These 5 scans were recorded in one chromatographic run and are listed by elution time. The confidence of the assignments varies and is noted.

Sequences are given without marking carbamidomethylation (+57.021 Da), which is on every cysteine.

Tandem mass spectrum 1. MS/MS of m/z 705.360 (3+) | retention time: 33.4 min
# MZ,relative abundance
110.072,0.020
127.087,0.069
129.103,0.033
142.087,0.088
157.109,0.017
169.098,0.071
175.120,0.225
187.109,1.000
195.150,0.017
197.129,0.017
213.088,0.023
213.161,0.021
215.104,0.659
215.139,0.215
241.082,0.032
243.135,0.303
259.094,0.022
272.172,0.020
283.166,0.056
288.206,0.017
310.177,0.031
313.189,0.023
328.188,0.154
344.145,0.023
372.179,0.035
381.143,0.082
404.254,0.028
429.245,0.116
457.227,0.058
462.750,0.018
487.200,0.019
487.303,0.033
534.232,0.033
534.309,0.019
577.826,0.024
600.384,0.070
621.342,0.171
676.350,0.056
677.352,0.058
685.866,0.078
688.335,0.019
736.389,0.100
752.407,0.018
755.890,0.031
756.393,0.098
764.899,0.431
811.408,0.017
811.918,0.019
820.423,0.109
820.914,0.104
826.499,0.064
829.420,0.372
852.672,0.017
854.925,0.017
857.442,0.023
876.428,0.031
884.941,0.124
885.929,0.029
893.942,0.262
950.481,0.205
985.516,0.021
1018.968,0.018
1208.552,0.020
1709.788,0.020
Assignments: 487.303 [y4] | 600.384 [y5 +L] | 534.309 [y9^2] | 577.826 [y10^2 +S] | 621.342 [y11^2 +S] | 685.866 [y12^2 +E] | 736.389 [y13^2 +T] | 764.899 [y14^2 +G] | 829.420 [y15^2 +E] | 893.942 [y16^2 +E] | 950.481 [y17^2 +L] | 215.104 [b2 +DV] | 328.188 [b3 +L] | 457.227 [b4 +E] | 129.103 [y1-H2O] | 826.499 [y7-NH3] | 677.352 [y12-NH3^2] | 755.890 [y14-H2O^2] | 820.423 [y15-H2O^2] | 820.914 [y15-NH3^2] | 884.941 [y16-H2O^2] | 310.177 [b3-H2O] | 187.109 [a2] | 213.161 [int(VL)] | 215.139 [int(LE-CO)] | 241.082 [int(EE-H2O)] | 243.135 [int(LE)] | 259.094 [int(EE)] | 372.179 [int(LEE)] | 110.072 [imm(H)]
Leading candidate: DVLEEGTESSSHSRLSPRK, high
Modified residues: none; Molecular formula: C86H144N28O34; Source protein: Dickkopf-like protein 1 (DKKL1, Q9UK85); Position in protein: 211-229; Measured neutral mass: 2113.058 Da; Residues whose order the peaks leave open: D1-V2, S11-R14, S16-K19

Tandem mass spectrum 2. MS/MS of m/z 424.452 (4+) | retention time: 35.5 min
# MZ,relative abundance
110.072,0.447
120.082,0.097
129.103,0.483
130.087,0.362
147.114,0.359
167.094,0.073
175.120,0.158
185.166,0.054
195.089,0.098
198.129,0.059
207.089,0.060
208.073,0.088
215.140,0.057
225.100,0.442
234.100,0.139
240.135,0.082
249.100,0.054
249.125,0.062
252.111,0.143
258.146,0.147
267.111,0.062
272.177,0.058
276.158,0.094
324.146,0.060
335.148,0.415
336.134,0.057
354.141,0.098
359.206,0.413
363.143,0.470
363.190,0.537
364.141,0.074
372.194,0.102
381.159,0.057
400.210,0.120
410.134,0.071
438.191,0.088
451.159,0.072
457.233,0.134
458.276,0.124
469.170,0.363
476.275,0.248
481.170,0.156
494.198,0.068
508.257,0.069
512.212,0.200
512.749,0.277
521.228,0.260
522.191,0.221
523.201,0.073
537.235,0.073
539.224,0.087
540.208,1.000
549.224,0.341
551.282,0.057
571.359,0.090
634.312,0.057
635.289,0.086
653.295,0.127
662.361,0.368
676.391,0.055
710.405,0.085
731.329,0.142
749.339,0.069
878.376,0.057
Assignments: 147.114 [y1 +K] | 276.158 [y2 +E] | 363.190 [y3 +S] | 476.275 [y4 +L] | 662.361 [y5 +W] | 400.210 [y6^2 +H] | 457.233 [y8^2 +GG] | 225.100 [b2 +SH] | 354.141 [b3 +Q[+0.9840]] | 469.170 [b4 +D] | 540.208 [b5 +A] | 653.295 [b6 +L] | 129.103 [y1-H2O] | 130.087 [y1-NH3] | 258.146 [y2-H2O] | 512.749 [y9-H2O^2] | 207.089 [b2-H2O] | 336.134 [b3-H2O] | 451.159 [b4-H2O] | 878.376 [b9-H2O] | 512.212 [a5] | 167.094 [int(GH-CO)] | 195.089 [int(GH)] | 252.111 [int(GGH)] | 267.111 [int(HQ[+0.9840])] | 324.146 [int(HW)] | 438.191 [int(GGHW)] | 110.072 [imm(H)]
Leading candidate: SHQ[+0.9840]DALEGGHWLSEK, high
Modified residues: deamidation on Q3; Molecular formula: C73H107N21O26; Source protein: Dickkopf-like protein 1 (DKKL1, Q9UK85); Position in protein: 179-193; Measured neutral mass: 1693.779 Da; Residues whose order the peaks leave open: S1-H2

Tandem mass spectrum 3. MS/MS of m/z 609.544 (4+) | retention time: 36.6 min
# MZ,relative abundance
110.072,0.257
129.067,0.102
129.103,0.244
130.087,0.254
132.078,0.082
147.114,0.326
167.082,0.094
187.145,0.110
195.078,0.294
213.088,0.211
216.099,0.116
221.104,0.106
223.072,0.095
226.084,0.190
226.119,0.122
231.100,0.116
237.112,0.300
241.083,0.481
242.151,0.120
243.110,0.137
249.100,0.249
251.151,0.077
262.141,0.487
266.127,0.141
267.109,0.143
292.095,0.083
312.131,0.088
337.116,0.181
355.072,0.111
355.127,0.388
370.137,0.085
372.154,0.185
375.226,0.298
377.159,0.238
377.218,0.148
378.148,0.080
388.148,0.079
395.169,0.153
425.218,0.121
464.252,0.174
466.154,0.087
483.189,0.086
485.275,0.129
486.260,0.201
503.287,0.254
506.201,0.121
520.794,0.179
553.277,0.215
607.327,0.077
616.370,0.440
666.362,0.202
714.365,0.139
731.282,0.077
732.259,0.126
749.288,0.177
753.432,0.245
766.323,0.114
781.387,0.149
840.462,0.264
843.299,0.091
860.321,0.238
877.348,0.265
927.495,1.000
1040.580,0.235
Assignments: 147.114 [y1 +K] | 262.141 [y2 +D] | 375.226 [y3 +I] | 503.287 [y4 +Q] | 616.370 [y5 +L] | 753.432 [y6 +H] | 377.218 [y6^2] | 840.462 [y7 +S] | 927.495 [y8 +S] | 464.252 [y8^2] | 1040.580 [y9 +L] | 520.794 [y9^2] | 714.365 [y13^2] | 129.103 [y1-H2O] | 130.087 [y1-NH3] | 485.275 [y4-H2O] | 486.260 [y4-NH3] | 241.083 [b2-H2O] | 355.127 [b3-H2O] | 483.189 [b4-H2O] | 749.288 [b6-H2O] | 877.348 [b7-H2O] | 231.100 [a2] | 216.099 [int(NT)] | 242.151 [int(QL)] | 243.110 [int(NQ)] | 249.100 [int(EH-H2O)] | 251.151 [int(HL)] | 266.127 [int(HQ)] | 267.109 [int(EH)] | 312.131 [int(SSH)] | 372.154 [int(ENQ)] | 377.159 [int(QEH-H2O)] | 388.148 [int(GN[+0.9840]NT)] | 395.169 [int(QEH)] | 425.218 [int(LSSH)] | 110.072 [imm(H)]
Leading candidate: EENQEHQLGN[+0.9840]NTLSSHLQIDK, low; EENQEHQLGNN[+0.9840]TLSSHLQIDK, low
The site of the modification is ambiguous.
Source protein: Dickkopf-like protein 1 (DKKL1, Q9UK85); Position in protein: 88-108; Measured neutral mass: 2434.147 Da

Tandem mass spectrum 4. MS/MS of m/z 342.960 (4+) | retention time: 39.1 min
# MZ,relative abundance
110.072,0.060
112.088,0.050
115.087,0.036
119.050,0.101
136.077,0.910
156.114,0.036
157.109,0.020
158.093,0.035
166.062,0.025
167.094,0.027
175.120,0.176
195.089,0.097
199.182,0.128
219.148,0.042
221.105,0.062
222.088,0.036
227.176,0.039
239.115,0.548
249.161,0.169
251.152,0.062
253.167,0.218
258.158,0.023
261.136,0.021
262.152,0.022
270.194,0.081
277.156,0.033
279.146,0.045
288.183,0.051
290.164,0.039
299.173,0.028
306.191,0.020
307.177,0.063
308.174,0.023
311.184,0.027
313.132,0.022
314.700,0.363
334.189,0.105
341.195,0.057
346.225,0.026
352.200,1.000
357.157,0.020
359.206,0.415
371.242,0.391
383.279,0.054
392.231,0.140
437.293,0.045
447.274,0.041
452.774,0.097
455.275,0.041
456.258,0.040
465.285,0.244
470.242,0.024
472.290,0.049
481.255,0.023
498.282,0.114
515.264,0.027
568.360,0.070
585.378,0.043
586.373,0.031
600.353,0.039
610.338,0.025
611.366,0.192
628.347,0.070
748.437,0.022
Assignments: 175.120 [y1 +R] | 262.152 [y2 +S] | 359.206 [y3 +P] | 258.158 [y4^2 +R] | 314.700 [y5^2 +L] | 371.242 [y6^2 +I] | 452.774 [y7^2 +Y] | 239.115 [b2 +TH] | 352.200 [b3 +L] | 465.285 [b4 +L] | 628.347 [b5 +Y] | 157.109 [y1-H2O] | 158.093 [y1-NH3] | 341.195 [y3-H2O] | 498.282 [y4-NH3] | 611.366 [y5-NH3] | 221.105 [b2-H2O] | 334.189 [b3-H2O] | 447.274 [b4-H2O] | 610.338 [b5-H2O] | 600.353 [a5] | 199.182 [int(LL-CO)] | 227.176 [int(LL)] | 249.161 [int(LY-CO)] | 251.152 [int(HL)] | 270.194 [int(LR)] | 277.156 [int(LY)] | 383.279 [int(ILR)] | 110.072 [imm(H)] | 112.088 [imm(R-NH3)] | 136.077 [imm(Y)]
Leading candidate: THLLYILRPSR, high
Modified residues: none; Molecular formula: C63H105N19O15; Source protein: Dickkopf-like protein 1 (DKKL1, Q9UK85); Position in protein: 230-240; Measured neutral mass: 1367.811 Da; Residues whose order the peaks leave open: T1-H2

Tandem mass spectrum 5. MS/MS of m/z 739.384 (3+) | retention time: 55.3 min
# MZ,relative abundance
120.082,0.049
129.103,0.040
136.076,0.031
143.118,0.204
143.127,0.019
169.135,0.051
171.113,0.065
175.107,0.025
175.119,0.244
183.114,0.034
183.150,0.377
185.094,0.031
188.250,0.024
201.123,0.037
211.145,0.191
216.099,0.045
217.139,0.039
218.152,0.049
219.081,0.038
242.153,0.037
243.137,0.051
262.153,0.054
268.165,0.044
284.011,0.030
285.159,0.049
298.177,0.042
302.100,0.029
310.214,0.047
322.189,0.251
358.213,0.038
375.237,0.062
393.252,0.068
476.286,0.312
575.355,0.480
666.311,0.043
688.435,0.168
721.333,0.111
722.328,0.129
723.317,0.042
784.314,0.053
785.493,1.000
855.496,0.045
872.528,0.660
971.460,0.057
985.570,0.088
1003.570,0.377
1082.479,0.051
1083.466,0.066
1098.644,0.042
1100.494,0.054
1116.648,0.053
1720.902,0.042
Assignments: 175.119 [y1 +R] | 262.153 [y2 +S] | 375.237 [y3 +I] | 476.286 [y4 +T] | 575.355 [y5 +V] | 688.435 [y6 +I] | 785.493 [y7 +P] | 393.252 [y7^2] | 872.528 [y8 +S] | 1003.570 [y9 +M] | 1116.648 [y10 +L] | 171.113 [b2 +AV] | 285.159 [b3 +N] | 971.460 [b10] | 1100.494 [b11 +E] | 358.213 [y3-NH3] | 855.496 [y8-NH3] | 985.570 [y9-H2O] | 1098.644 [y10-H2O] | 784.314 [b8-NH3] | 1082.479 [b11-H2O] | 1083.466 [b11-NH3] | 143.118 [a2] | 183.114 [int(VT-H2O)] | 183.150 [int(PI-CO)] | 185.094 [int(SP)] | 201.123 [int(VT)] | 211.145 [int(PI)] | 216.099 [int(NT)] | 219.081 [int(MS)] | 243.137 [int(LE)] | 298.177 [int(SPI)] | 302.100 [int(GDE)] | 310.214 [int(PIV)]
Leading candidate: AVNTNGDEGLELMSPIVTISR, high
Modified residues: none; Molecular formula: C93H158N26O34S; Source protein: FRAS1-related extracellular matrix protein 2 (FREM2, Q5SZK8); Position in protein: 2484-2504; Measured neutral mass: 2215.130 Da; Residues whose order the peaks leave open: A1-V2, T4-L10

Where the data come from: Biological source: Homo sapiens. The digestion used trypsin. The method of fragmentation was HCD.